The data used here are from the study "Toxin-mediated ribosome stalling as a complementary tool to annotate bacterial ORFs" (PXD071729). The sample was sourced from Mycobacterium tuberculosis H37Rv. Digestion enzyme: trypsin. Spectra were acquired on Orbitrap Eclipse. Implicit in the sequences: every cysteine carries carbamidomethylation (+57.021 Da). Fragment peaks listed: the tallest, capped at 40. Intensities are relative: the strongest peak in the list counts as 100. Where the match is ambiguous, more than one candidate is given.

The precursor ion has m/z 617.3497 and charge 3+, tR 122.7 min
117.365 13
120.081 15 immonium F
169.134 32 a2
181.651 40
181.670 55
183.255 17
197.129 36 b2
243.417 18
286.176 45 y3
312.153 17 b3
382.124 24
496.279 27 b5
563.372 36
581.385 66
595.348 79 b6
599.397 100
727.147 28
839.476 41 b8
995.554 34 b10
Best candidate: VPDALVPFVGVEVLEPVA, probability 90%
Formula: C88H140N18O25
Calculated mass: 1849.0237 Da
Explained intensity: 45%
Bonds covered: 7 of 17
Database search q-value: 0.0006
Protein match: Serine--tRNA ligase (serS, P9WFT7)
Location: 402-419
Organism: Mycobacterium tuberculosis
Residues whose order the peaks leave open: V1-P2, A4-L5, P7-F8, V9-G10, V11-E15, P16-A18